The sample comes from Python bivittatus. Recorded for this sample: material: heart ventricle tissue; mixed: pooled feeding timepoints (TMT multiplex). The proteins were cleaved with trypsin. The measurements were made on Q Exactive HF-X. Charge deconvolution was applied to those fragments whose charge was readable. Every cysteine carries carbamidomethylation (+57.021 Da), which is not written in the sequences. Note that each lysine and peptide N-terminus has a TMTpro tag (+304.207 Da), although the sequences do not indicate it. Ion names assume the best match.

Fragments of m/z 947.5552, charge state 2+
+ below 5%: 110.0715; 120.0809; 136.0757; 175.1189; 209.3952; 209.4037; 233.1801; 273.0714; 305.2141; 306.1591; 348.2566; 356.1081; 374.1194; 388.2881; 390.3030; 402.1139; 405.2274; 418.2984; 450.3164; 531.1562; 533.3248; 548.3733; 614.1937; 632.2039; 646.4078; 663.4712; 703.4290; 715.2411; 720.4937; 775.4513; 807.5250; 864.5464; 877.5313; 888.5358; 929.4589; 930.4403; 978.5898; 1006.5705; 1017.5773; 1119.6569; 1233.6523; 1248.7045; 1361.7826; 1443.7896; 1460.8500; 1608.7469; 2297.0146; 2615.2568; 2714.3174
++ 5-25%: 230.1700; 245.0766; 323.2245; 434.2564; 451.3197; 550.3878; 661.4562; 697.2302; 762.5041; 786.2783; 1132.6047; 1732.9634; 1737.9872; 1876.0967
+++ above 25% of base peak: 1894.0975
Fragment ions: 451.3197 = y1 +K, 661.4562 = y3 +PL, 762.5041 = y4 +T, 877.5313 = y5 +D, 1006.5705 = y6 +E, 1119.6569 = y7 +L, 1248.7045 = y8 +E, 1361.7826 = y9 +I, 1460.8500 = y10 +V, 434.2564 = b1 +E, 533.3248 = b2 +V, 646.4078 = b3 +I, 775.4513 = b4 +E, 888.5358 = b5 +L, 1017.5773 = b6 +E, 1132.6047 = b7 +D, 1233.6523 = b8 +T, 1443.7896 = b10 +PL, 1894.0975 = prec, 305.2141 = intact tag
Call: EVIELEDTPLK
Est. probability: 0.99
PTMs: only the fixed ones
Elemental formula: C73[13C]14H146N14[15N]4O27
Calculated monoisotopic mass: 1893.0956 Da
Error: +0.1 ppm
Explained intensity: 56%
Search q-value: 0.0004